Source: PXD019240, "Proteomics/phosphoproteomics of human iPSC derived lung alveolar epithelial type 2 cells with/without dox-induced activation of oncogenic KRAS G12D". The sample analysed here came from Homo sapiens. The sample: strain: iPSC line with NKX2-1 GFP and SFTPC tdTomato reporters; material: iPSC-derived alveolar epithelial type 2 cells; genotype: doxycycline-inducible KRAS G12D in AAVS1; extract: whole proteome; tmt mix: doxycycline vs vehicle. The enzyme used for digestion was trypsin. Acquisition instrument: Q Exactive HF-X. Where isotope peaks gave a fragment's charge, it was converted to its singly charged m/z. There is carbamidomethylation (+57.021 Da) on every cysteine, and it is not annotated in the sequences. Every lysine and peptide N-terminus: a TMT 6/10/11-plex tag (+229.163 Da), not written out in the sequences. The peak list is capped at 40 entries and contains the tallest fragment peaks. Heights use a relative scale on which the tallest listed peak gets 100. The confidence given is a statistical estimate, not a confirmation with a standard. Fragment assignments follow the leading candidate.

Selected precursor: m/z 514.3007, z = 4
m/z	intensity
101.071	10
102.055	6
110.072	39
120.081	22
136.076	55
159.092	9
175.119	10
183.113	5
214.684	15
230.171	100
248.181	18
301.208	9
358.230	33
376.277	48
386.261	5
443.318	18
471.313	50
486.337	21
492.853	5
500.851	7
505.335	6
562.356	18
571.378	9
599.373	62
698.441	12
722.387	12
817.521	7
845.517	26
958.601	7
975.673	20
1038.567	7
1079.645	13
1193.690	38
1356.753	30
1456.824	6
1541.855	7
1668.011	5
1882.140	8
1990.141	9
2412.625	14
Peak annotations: 376.28 y(1) +K; 562.36 y(2) +W; 722.39 y(3) +C; 1079.65 y(4) +K; 1193.69 y(5) +N; 1356.75 y(6) +Y; 301.21 b(1) +A; 358.23 b(2) +G; 471.31 b(3) +L; 599.37 b(4) +Q; 698.44 b(5) +V; 443.32 a(3); 571.38 a(4); 101.07 Imm-Q; 136.08 Imm-Y; 159.09 Imm-W; 230.17 tag ion
Putative peptide: AGLQVYNKCWK (confidence 99%)
Modified residues: only the fixed ones; Theoretical neutral mass: 2053.1751 Da; Precursor mass error: -0.7 ppm; Explained intensity: 66%; Bond coverage: 10 of 10; Protein: CD59 glycoprotein (CD59, P13987); Taxon: Homo sapiens; Measured neutral mass: 2053.174 Da; Order not fixed by the main ion series: none